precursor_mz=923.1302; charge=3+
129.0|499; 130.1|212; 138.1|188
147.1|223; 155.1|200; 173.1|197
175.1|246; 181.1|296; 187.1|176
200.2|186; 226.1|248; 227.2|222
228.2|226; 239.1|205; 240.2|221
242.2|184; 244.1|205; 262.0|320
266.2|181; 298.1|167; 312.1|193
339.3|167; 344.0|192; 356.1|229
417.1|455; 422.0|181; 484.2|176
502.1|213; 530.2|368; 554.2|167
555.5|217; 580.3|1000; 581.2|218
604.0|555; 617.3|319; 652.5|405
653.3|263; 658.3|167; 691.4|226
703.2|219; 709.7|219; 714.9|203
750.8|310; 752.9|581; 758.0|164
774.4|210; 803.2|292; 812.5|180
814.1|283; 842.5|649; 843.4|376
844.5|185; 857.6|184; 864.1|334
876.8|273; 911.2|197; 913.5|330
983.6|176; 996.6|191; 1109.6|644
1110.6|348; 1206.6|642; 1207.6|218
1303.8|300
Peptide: not identified
Neutral mass: 2766.369 Da

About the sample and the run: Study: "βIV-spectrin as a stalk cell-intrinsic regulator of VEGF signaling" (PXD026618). This sample is of Mus musculus origin. Sample details: material: endothelial cells. Spectrometer: Orbitrap Fusion Lumos. MS2 resolution: low (0.5 m/z tolerance).